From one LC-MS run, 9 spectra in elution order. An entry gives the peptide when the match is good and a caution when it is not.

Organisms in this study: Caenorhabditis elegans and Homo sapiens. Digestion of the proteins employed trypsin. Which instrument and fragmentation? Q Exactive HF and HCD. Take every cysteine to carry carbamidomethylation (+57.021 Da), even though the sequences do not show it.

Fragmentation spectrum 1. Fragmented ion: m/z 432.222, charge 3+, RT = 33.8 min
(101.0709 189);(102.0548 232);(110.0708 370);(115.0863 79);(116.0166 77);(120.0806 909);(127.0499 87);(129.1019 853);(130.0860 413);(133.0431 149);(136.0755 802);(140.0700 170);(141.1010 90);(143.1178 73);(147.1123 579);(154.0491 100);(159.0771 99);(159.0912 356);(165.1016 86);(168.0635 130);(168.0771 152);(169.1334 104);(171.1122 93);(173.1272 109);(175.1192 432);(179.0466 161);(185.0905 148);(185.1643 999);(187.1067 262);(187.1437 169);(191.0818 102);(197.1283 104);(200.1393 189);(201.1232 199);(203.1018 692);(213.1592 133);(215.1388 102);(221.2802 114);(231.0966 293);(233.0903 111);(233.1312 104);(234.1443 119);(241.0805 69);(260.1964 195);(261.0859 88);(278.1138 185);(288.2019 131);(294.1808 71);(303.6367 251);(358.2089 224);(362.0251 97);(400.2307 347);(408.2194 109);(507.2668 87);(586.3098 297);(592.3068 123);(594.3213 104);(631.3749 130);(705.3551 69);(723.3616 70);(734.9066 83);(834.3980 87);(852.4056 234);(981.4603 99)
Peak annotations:
imm. E 102.05
y1-18 129.10
y1-17 130.09
y1 147.11
b2-18 185.09
b2 203.10
Leading candidate: TTTTNSKREEK
How sure: weak
Measured neutral mass: 1293.644 Da

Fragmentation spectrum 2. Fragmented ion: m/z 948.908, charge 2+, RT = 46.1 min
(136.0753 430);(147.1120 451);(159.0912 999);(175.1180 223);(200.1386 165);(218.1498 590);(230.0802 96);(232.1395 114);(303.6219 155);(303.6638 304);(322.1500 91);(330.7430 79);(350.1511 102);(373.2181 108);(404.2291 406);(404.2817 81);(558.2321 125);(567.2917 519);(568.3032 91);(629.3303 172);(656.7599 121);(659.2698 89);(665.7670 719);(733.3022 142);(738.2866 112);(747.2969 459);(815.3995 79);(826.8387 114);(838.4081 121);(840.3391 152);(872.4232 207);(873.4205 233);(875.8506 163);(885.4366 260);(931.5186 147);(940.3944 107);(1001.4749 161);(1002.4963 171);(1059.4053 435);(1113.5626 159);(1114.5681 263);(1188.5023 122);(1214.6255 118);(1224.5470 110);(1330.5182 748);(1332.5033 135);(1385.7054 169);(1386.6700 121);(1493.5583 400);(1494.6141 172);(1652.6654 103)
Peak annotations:
imm. Y 136.08
y1 147.11
imm. W 159.09
y2-18 200.14
y2 218.15
int YW 350.15
y3 404.23
b5 558.23
y4 567.29
b12-18^2 656.76
b12^2 665.77
b13-18^2 738.29
b13^2 747.30
y7 838.41
b14^2 840.34
b15^2 875.85
precursor-17^2 940.39
b9 1059.41
y10 1224.55
b12 1330.52
Leading candidate: GTFHDDRDDGVDYWAK
How sure: strong
Calculated monoisotopic mass: 1895.8075 Da; Taxon: Homo sapiens; Measured neutral mass: 1895.801 Da
Likely also present: EAYM(ox)GNVLQGGEGQAPTR/2 at m/z 947.44, with y1 175.12, y3 373.22, y8 815.40, y9 872.42, y11 1113.56

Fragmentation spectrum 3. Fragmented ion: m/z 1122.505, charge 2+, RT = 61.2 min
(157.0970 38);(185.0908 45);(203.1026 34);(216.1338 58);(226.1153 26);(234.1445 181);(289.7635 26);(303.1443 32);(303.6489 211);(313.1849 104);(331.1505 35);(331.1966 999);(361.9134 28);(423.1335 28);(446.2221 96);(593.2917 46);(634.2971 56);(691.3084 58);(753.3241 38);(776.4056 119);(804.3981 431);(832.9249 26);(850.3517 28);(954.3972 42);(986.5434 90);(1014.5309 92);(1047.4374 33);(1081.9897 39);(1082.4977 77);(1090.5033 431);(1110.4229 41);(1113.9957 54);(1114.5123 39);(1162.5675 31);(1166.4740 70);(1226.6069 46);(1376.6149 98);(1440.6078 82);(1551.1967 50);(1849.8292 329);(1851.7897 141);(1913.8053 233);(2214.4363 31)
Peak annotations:
int PS-28 157.10
int PS 185.09
y2-18 216.13
y2 234.14
b2-17 303.14
y3-18 313.18
y3 331.20
int CFD 423.13
y4 446.22
y5 593.29
b5 634.30
b6 691.31
y6 753.32
a7 776.41
b7 804.40
y8 954.40
a9 986.54
b9 1014.53
precursor-64^2 1090.50
precursor-17^2 1114.00
y10-64 1166.47
b11-64 1226.61
y12-64 1376.61
y12 1440.61
b16 1913.81
Leading candidate: YREANGLPIM(ox)ESNCFDPSK
How sure: very strong
Calculated monoisotopic mass: 2242.9987 Da; Taxon: Homo sapiens; Measured neutral mass: 2242.995 Da

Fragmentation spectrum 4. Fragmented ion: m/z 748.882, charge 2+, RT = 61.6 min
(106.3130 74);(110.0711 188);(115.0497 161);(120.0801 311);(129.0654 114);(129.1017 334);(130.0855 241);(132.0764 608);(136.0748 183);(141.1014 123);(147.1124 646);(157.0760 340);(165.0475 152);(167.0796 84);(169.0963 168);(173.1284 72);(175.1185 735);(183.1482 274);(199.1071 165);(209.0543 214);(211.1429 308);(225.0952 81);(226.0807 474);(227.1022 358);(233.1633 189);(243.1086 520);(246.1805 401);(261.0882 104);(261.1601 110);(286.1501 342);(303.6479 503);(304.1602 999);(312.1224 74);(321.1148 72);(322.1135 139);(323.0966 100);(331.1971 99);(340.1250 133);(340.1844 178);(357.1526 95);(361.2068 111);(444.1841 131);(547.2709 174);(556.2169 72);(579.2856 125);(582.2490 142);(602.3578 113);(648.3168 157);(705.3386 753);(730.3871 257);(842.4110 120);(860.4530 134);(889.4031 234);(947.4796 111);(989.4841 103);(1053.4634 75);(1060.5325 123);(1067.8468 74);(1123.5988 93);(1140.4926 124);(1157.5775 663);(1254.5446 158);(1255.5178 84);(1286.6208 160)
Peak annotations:
y1 175.12
a2 183.15
b2 211.14
b3 340.18
y10^2 579.29
y5 602.36
y7 860.45
y8 989.48
y9 1060.53
y10 1157.58
y11 1286.62
Leading candidate: LPEPAEEESQVLR
How sure: very strong
Calculated monoisotopic mass: 1495.7518 Da; Taxon: Homo sapiens; Measured neutral mass: 1495.749 Da

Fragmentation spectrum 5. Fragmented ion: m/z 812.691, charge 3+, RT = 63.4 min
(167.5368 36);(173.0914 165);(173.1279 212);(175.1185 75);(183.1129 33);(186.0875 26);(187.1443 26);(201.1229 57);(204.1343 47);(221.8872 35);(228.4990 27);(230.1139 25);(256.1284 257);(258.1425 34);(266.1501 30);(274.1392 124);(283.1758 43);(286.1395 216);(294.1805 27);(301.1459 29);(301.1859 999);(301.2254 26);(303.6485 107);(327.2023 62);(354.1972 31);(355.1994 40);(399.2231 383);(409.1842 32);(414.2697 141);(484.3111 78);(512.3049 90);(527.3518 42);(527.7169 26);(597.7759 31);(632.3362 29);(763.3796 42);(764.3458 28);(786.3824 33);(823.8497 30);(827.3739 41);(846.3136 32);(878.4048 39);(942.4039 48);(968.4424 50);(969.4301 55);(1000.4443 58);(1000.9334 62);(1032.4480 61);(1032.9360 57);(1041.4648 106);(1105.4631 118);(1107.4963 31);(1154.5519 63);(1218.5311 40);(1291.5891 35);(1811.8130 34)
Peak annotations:
b2 173.09
y1 175.12
int GGA 186.09
b3-18 256.13
int TVG 258.14
b3 274.14
b4-18 355.20
y3 409.18
y6-64 632.34
y7-64 763.38
y7 827.37
y8-64 878.40
y8 942.40
y9-64 1041.46
y9 1105.46
y10-64 1154.55
b13 1218.53
Leading candidate: TATVGGAM(ox)MGSTHIYDMSTVM(ox)SR
How sure: weak
Competing matches: TATVGGAMM(ox)GSTHIYDMSTVM(ox)SR (weak)
The fragments leave the site open.
Measured neutral mass: 2435.051 Da

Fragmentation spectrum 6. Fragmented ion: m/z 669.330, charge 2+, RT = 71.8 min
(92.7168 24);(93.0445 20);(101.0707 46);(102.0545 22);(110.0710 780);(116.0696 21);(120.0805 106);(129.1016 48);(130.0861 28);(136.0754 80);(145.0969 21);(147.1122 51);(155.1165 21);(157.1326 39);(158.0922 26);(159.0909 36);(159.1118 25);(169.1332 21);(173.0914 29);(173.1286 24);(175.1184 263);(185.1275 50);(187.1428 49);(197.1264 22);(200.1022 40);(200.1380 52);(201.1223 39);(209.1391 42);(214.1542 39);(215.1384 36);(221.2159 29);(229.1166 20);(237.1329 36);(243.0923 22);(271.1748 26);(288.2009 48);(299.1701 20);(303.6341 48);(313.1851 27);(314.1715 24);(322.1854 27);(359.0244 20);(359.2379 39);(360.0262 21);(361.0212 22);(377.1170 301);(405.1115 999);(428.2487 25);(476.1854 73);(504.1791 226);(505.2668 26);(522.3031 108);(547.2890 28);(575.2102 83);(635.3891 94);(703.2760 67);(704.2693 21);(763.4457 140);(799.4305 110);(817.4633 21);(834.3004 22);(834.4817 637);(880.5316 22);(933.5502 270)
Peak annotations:
imm. Q 101.07
imm. E 102.05
y1-18 129.10
y1-17 130.09
y1 147.11
b5 575.21
y6 763.45
y7-17 817.46
y7 834.48
Leading candidate: DQMEAVRTM(ox)LK
How sure: strong
Calculated monoisotopic mass: 1336.6479 Da; Taxon: Homo sapiens; Measured neutral mass: 1336.645 Da

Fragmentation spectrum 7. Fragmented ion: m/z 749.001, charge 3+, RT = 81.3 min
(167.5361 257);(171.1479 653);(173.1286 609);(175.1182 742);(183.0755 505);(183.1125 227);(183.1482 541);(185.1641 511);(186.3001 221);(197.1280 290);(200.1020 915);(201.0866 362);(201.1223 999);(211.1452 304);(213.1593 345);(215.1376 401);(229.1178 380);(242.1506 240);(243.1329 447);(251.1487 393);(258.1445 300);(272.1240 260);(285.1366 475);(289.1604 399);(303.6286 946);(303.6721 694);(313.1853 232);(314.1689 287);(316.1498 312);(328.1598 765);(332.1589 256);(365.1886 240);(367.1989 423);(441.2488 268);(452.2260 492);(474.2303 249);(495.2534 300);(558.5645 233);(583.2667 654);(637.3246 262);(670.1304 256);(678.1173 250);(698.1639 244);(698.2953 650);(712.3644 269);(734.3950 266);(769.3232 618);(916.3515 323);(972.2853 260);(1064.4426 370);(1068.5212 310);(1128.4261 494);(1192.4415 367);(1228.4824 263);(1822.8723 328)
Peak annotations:
y1 175.12
b2-17 183.08
b2 200.10
int AAE 272.12
y2 289.16
int QLA 313.19
int AEL 314.17
b3 328.16
b4 441.25
y3 452.23
b5-17 495.25
y4 583.27
y5 698.30
b7 712.36
y6 769.32
y7 916.35
y9 1192.44
Leading candidate: AQQLAAELEVEM(ox)M(ox)ADMYNR
How sure: very strong
Calculated monoisotopic mass: 2243.9861 Da; Taxon: Homo sapiens; Measured neutral mass: 2243.981 Da

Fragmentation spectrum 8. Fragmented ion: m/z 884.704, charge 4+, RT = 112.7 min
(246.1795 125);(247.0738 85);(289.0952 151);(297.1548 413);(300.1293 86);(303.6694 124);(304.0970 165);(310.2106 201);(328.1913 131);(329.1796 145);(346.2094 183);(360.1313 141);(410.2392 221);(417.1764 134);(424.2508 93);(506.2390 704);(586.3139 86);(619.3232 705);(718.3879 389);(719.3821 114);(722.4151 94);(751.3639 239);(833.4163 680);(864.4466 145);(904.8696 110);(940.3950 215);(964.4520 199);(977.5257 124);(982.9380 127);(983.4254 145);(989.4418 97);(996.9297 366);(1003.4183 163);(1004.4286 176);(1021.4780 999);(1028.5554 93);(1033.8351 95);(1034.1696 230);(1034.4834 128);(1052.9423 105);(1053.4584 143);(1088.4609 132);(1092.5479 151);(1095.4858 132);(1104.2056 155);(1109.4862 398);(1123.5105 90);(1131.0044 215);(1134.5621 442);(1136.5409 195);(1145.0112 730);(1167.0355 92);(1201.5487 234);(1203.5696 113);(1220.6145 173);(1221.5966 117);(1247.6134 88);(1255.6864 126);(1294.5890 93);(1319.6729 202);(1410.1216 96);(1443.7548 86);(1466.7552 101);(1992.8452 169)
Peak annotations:
y2 246.18
y5-64 586.31
y6 751.36
y7 864.45
y8 977.53
y9-64 1028.56
y27^3 1033.84
y27^3 iso1 1034.17
y9 1092.55
y10-17 1203.57
y10 1220.61
y11-64 1255.69
y22^2 1294.59
y11 1319.67
b26^2 1443.75
y12 1466.76
Leading candidate: IIPIVNGQIHSVCSETPSHFVQDLLTM(ox)EQVK
How sure: strong
Calculated monoisotopic mass: 3534.7851 Da; Taxon: Homo sapiens; Measured neutral mass: 3534.787 Da

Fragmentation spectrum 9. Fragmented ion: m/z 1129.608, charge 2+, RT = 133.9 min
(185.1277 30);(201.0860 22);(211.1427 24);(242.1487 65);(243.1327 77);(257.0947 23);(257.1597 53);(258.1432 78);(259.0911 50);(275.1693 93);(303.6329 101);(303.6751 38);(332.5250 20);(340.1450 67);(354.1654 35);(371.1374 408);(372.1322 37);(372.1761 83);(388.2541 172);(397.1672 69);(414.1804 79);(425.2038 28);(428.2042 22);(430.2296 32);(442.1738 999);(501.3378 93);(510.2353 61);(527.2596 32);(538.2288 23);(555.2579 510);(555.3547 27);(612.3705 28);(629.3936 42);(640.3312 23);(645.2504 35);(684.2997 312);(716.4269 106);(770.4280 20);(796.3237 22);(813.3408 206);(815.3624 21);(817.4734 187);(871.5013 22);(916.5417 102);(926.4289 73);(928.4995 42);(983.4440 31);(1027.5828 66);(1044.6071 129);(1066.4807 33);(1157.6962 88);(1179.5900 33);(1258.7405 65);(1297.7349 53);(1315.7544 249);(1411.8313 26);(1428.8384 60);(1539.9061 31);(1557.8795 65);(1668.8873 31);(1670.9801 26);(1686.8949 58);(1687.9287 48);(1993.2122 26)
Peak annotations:
int AL 185.13
int LQ 242.15
int LE 243.13
y2-18 257.16
y2-17 258.14
int EE 259.09
y2 275.17
int LEE-18 354.17
b3-17 371.14
int LEE 372.18
y3 388.25
int TSQI 430.23
b4-17 442.17
y4 501.34
b5-17 555.26
y5-17 612.37
y5 629.39
b6-17 684.30
y6 716.43
b7-17 813.34
y7 817.47
y8 916.54
b8-17 926.43
b9-17 983.44
y9-17 1027.58
y9 1044.61
y10 1157.70
y11 1258.74
y12-18 1297.73
y12 1315.75
y13 1428.84
y14 1557.88
Leading candidate: CLNALEELGTLQVTSQILQK
How sure: very strong
Calculated monoisotopic mass: 2257.1988 Da; Taxon: Homo sapiens; Measured neutral mass: 2257.201 Da